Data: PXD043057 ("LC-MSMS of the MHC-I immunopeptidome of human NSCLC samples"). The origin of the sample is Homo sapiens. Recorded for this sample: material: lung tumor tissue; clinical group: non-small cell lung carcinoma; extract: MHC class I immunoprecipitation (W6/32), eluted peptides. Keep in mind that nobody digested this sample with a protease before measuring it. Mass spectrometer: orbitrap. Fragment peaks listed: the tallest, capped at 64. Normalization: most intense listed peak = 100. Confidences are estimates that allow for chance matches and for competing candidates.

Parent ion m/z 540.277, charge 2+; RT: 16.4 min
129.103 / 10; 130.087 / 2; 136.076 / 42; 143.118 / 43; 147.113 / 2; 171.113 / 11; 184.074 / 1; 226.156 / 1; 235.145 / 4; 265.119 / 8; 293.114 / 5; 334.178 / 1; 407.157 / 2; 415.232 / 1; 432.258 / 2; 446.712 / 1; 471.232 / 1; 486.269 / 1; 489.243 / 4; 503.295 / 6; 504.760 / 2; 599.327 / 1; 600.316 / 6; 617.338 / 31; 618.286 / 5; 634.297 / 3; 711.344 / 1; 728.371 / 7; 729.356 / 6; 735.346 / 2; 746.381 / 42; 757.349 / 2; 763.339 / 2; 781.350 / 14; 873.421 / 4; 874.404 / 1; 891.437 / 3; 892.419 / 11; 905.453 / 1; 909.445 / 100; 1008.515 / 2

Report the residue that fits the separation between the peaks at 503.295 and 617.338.
Here the gap is 114.043, a match for asparagine (N) with its residue mass of 114.043.

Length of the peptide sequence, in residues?
The peptide is 9 residues long.

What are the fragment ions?
147.113 = y1, 432.258 = y3, 503.295 = y4, 617.338 = y5, 746.381 = y6, 909.445 = y7, 1008.515 = y8, 504.760 = y8^2+, 171.113 = b2, 334.178 = b3, 129.103 = y1-18, 130.087 = y1-17, 415.232 = y3-17, 486.269 = y4-17, 599.327 = y5-18, 600.316 = y5-17, 728.371 = y6-18, 729.356 = y6-17, 891.437 = y7-18, 892.419 = y7-17, 446.712 = y7-17^2+, 143.118 = a2, 265.119 = int(YE-28), 293.114 = int(YE), 407.157 = int(YEN), 471.232 = int(ENAR), 136.076 = immonium Y

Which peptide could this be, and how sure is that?
AVYENAREK (confidence 0.99)

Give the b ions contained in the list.
b2 and b3.

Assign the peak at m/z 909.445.
You are looking at y7 at m/z 909.445, which corresponds to the last 7 residues (YENAREK), charge 1+.

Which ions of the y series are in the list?
y1, y3, y4, y5, y6, y7 and y8.

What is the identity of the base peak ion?
The ion y7 accounts for m/z 909.445: the last 7 residues (YENAREK), charge 1+.